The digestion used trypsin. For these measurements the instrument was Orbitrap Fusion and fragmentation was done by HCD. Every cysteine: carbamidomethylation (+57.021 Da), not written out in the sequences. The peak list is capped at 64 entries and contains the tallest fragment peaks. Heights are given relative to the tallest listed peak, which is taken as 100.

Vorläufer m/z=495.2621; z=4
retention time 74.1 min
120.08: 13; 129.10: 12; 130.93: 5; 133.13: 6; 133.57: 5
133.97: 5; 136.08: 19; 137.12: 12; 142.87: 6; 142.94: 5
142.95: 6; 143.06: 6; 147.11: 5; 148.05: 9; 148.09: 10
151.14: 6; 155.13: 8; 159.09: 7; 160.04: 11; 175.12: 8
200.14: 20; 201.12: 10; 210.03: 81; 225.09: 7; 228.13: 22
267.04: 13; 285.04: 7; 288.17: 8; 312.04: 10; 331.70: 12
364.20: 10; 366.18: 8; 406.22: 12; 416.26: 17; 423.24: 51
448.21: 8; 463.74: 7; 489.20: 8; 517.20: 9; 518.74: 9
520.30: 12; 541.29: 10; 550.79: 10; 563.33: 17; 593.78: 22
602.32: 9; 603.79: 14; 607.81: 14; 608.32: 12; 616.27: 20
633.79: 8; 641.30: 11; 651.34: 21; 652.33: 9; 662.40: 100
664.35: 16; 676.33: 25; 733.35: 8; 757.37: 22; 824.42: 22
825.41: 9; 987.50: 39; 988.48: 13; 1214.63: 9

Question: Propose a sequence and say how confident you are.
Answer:
  K(+8)TGQPMINLYTDR(+10)ETGK(+8) [0.99]

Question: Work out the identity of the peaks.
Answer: immonium Y (136.08); y1-H2O (137.12); y1 (155.13); b4-NH3 (406.22); b4 (423.24); b5 (520.30); y9(2+) (550.79); y10(2+) (607.81); b6 (651.34); y11(2+) (664.35); y7 (824.42); y8 (987.50); y10 (1214.63)

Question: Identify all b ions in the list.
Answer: b4, b5 and b6.

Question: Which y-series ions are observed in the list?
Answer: y1, y7, y8, y9, y10 and y11.